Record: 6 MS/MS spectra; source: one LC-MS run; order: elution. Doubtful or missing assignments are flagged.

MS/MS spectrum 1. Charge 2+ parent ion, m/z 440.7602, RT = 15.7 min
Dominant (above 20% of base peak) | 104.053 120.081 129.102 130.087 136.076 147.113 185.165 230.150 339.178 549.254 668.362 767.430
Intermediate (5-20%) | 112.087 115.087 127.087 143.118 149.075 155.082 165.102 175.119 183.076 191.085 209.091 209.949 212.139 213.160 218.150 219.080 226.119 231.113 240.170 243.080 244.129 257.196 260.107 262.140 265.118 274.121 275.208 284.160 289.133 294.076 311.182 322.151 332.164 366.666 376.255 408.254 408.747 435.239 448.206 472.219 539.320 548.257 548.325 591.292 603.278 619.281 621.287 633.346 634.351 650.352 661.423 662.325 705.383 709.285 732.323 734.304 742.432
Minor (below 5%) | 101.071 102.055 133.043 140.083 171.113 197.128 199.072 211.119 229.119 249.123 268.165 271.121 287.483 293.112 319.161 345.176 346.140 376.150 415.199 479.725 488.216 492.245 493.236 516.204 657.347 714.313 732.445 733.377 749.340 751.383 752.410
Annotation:
129.102 → y1-H2O
185.165 → a2
668.362 → y5
147.113 → y1
767.430 → y6
130.087 → y1-NH3
136.076 → Imm-Y
275.208 → y2
213.160 → b2
650.352 → y5-H2O
539.320 → y4
376.255 → y3
257.196 → y2-H2O
102.055 → Imm-E
Possible peptides: {"IVEYTKK": 0.98}

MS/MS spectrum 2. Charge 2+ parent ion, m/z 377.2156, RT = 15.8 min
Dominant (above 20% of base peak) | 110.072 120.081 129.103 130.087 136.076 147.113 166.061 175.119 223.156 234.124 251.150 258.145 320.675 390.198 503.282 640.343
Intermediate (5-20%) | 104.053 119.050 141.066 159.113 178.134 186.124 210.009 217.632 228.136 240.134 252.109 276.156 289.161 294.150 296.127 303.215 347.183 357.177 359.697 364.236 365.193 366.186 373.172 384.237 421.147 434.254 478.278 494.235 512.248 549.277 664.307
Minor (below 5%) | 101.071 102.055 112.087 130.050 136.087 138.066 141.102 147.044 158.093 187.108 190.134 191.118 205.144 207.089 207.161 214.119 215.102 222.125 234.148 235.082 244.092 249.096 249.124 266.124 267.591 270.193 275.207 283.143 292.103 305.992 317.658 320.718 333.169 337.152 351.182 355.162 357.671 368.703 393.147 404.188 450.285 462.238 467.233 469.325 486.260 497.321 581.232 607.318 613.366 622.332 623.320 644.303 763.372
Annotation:
320.675 → y6^2
110.072 → Imm-H
251.150 → b2
129.103 → y1-H2O
503.282 → y5
147.113 → y1
130.087 → y1-NH3
223.156 → a2
390.198 → y4
640.343 → y6
364.236 → b3
373.172 → y4-NH3
357.177 → internal-IGEG
186.124 → y2-H2O
102.055 → Imm-E
244.092 → internal-GEG
486.260 → y5-NH3
622.332 → y6-H2O
368.703 → precursor-NH3^2
187.108 → y2-NH3
607.318 → b6
623.320 → y6-NH3
Possible peptides: {"IHIGEGK": 0.40, "IHIGGEK": 0.15}
Two adjacent residues could be the other way round.
Probably co-isolated: IHNVDDMKR (3+), giving y1 175.119, y2 303.215, b3 365.193, y3 434.254, y5 664.307, y6 763.372

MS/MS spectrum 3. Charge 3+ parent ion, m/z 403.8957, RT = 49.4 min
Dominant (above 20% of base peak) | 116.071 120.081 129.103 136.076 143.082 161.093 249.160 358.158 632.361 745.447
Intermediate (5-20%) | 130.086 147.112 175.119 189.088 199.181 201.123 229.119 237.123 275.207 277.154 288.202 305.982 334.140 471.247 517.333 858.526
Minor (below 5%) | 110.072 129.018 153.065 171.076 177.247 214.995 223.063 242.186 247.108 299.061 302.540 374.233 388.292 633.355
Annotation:
136.076 → Imm-Y
249.160 → internal-YI-CO
745.447 → y6
129.103 → y1-H2O
632.361 → y5
161.093 → a2
358.158 → internal-LDE
275.207 → y2
147.112 → y1
858.526 → y7
471.247 → internal-ILDE
229.119 → internal-LD
189.088 → b2
517.333 → y4
130.086 → y1-NH3
201.123 → internal-LD-CO
334.140 → b3-H2O
277.154 → internal-YI
242.186 → internal-IK
388.292 → y3
171.076 → b2-H2O
Possible peptides: {"STYILDEIKK": 0.99}
Taxon: Clostridioides difficile

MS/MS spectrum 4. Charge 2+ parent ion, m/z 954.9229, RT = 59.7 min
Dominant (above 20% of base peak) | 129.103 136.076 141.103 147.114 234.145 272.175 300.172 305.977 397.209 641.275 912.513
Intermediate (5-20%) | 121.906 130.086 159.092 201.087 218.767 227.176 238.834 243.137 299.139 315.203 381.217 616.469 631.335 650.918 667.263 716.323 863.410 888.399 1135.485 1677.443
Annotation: none
Possible peptides: no peptide assigned

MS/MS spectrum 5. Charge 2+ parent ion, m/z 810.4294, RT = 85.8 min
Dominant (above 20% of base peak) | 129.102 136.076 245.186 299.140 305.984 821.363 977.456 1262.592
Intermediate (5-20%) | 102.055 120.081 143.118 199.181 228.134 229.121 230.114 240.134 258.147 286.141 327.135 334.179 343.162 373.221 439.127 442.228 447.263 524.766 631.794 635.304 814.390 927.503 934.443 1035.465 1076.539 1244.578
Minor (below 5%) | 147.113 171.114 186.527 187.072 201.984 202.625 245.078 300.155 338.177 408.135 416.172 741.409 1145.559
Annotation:
136.076 → Imm-Y
245.186 → y2
1262.592 → b11
977.456 → b8
343.162 → b3
1076.539 → b9
228.134 → b2
631.794 → b11^2
286.141 → internal-VEG
1244.578 → b11-H2O
814.390 → b7
143.118 → internal-GI-CO
442.228 → b4
102.055 → Imm-E
245.078 → internal-DE
171.114 → internal-GI
187.072 → internal-EG
300.155 → internal-EGI
Possible peptides: {"INDVKDEYVEGILL": 0.95}
Taxon: Clostridioides difficile

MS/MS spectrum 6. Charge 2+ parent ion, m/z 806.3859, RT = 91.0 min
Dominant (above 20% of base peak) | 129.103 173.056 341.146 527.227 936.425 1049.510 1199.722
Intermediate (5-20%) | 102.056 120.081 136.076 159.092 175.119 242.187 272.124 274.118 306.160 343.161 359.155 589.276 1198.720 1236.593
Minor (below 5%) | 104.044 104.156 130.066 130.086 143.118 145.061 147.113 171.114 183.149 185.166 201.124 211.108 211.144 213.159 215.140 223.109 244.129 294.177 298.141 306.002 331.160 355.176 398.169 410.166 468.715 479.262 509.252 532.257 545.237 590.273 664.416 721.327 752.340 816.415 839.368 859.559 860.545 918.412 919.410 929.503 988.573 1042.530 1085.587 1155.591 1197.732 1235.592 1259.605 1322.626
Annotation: none
Possible peptides: unidentified

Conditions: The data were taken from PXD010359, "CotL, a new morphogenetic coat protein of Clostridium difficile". Organism of origin: Clostridioides difficile 630. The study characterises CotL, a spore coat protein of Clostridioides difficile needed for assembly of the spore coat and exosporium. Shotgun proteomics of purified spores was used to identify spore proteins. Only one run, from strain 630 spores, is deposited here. The enzyme used for digestion was trypsin. Setup: Q Exactive HF, HCD.